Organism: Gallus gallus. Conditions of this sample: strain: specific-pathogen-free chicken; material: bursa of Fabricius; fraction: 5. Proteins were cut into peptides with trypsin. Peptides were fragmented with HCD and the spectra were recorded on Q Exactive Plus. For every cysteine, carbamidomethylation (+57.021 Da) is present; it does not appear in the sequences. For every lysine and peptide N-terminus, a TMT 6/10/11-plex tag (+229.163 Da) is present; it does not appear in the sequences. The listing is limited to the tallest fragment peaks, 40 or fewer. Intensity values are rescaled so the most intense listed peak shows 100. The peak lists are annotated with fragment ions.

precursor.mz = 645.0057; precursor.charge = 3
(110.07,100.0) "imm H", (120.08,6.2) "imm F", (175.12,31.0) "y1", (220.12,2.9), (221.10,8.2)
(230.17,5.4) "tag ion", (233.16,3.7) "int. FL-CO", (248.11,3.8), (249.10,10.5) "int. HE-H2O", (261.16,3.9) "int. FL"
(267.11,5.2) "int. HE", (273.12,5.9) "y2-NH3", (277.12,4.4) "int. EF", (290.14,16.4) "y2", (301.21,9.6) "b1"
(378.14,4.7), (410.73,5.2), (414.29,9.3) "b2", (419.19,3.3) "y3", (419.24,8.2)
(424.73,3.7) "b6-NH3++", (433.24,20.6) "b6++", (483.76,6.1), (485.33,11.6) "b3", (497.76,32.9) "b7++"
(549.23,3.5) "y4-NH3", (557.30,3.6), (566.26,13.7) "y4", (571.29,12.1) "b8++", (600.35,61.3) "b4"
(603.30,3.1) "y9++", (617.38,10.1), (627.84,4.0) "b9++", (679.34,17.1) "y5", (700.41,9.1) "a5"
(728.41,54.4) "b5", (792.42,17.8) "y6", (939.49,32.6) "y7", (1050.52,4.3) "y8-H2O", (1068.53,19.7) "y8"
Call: ALADQHEFLIFEDR (99%)
PTMs: only the fixed ones
Molecular formula: C85[13C]4H134N21[15N]O26
Theoretical neutral mass: 1931.9944 Da
Backbone bonds with an ion: 13 of 13
Observed mass: 1931.995 Da